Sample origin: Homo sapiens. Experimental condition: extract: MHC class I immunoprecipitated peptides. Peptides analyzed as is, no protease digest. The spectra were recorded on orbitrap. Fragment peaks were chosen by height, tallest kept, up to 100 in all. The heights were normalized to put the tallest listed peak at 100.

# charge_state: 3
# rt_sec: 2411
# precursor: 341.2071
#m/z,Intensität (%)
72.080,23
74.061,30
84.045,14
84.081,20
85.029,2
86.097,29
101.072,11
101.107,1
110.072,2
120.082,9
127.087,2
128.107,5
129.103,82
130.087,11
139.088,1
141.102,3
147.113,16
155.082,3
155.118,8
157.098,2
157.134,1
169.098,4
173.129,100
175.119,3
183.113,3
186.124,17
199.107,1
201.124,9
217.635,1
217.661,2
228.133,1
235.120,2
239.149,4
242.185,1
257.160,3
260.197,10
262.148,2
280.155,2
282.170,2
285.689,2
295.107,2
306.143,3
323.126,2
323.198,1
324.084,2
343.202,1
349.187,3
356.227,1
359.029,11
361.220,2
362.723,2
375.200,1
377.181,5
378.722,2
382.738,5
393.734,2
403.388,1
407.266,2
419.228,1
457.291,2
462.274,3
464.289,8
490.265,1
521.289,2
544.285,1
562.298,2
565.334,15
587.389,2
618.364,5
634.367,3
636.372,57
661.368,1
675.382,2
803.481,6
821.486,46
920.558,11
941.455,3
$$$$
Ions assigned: 72.080 = V immonium, 74.061 = y1++, 84.081 = K-NH3 immonium, 86.097 = L/I immonium, 101.107 = K immonium, 120.082 = F immonium, 129.103 = y1-H2O, 130.087 = y1-NH3, 147.113 = y1, 157.098 = int. VG, 173.129 = a2, 183.113 = b2-H2O, 186.124 = int. GK, 201.124 = b2, 242.185 = y2-H2O, 257.160 = int. GKA, 260.197 = y2, 306.143 = int. TGF, 356.227 = int. VGKA, 377.181 = int. ATGF, 382.738 = y7++, 407.266 = y3, 419.228 = int. TGFL, 464.289 = y4, 565.334 = y5, 618.364 = y6-H2O, 636.372 = y6, 803.481 = y8-H2O, 821.486 = y8, 920.558 = y9
Call: TVGKATGFLK
ID confidence: firm
Mods: none | Molecular formula: C47H80N12O13 | Theoretical neutral mass: 1020.5968 Da | Intensity explained: 80%